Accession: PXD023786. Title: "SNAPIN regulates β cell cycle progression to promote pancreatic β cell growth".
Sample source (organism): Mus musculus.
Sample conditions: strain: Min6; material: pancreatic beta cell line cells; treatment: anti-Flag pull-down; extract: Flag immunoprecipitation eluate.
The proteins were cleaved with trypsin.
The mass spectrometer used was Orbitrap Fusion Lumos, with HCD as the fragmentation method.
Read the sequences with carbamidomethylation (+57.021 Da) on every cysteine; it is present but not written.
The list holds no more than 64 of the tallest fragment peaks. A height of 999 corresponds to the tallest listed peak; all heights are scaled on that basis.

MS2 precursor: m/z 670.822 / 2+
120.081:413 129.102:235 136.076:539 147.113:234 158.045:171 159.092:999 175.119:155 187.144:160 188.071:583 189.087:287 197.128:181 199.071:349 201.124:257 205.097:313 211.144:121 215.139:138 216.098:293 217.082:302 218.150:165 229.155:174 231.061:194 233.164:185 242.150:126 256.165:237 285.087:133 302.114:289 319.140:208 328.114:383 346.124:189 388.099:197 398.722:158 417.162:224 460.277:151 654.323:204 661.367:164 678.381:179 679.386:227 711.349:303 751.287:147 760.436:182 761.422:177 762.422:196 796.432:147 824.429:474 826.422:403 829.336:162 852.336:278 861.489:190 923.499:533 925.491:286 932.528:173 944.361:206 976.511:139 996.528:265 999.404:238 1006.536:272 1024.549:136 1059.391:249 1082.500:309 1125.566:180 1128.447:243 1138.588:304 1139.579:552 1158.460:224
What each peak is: 147.113 y1 | 218.150 y2 | 460.277 y4 | 678.381 y6 | 217.082 b2 | 346.124 b3 | 417.162 b4 | 129.102 y1-H2O | 201.124 y2-NH3 | 761.422 y7-CH4SO | 199.071 b2-H2O | 328.114 b3-H2O | 189.087 a2 | 120.081 imm(F)
Interpretation: DTEAVM[Oxidation]AFLEAK, probability 0.99
PTMs: oxidation on M6
Monoisotopic mass: 1339.6330 Da
Bonds covered: 7 of 11
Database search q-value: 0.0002
Source protein: Centrosomal protein of 170 kDa (Cep170, Q6A065)
Position in protein: 887-898
Observed mass: 1339.629 Da
Order not shown by the fragments: D1-T2, V5-M6, A7-F8, L9-E10